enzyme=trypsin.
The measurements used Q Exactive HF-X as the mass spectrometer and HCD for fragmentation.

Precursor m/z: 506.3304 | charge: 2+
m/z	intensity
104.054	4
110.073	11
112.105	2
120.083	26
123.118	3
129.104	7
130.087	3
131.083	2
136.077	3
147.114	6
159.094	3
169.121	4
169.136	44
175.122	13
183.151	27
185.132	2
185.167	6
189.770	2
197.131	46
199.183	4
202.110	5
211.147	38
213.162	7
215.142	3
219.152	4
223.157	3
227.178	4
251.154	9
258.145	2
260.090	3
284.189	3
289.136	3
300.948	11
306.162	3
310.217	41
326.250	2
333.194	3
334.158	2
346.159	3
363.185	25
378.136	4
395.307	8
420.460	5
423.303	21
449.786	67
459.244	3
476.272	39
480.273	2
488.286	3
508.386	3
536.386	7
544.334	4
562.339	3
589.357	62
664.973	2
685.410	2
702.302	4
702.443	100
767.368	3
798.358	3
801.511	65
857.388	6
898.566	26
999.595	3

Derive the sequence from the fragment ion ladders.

Converting the precursor at m/z 506.3304 (2+) to neutral mass gives 1010.646 Da.

y ions, from the C-terminus, starting at water plus a proton (19.018):
y1 175.122: +156.104 = R
y2 306.162: +131.040 = M
y3 363.185: +57.023 = G
y4 476.272: +113.087 = L/I
y5 589.357: +113.085 = L/I
y6 702.443: +113.086 = L/I
y7 801.511: +99.068 = V
y8 898.566: +97.055 = P
Remainder from the last y ion to MH+: 113.09 = L/I

b series, N-terminal end first, starting from the mass of a proton (1.007):
b2 211.147: +210.140 = a gap that could be L/I + P
b3 310.217: +99.070 = V
b4 423.303: +113.086 = L/I
b5 536.386: +113.083 = L/I

The peptide comes out as LPVLLLGMR, calculated mass 1010.631 Da. Telling L from I takes more than these masses.

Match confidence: confident
Peak identities:
  175.122 y(1) +R
  306.162 y(2) +M
  363.185 y(3) +G
  476.272 y(4) +L
  589.357 y(5) +L
  702.443 y(6) +L
  801.511 y(7) +V
  898.566 y(8) +P
  449.786 y(8) 2+
  211.147 b(2) +LP
  310.217 b(3) +V
  423.303 b(4) +L
  536.386 b(5) +L
  289.136 y(2)-NH3
  346.159 y(3)-NH3
  459.244 y(4)-NH3
  685.410 y(6)-NH3
  183.151 a(2)
  395.307 a(4)
  169.136 int. PV-CO
  185.167 int. VL-CO
  197.131 int. PV
  199.183 int. LL-CO
  213.162 int. VL
  227.178 int. LL
  326.250 int. VLL
  104.054 imm M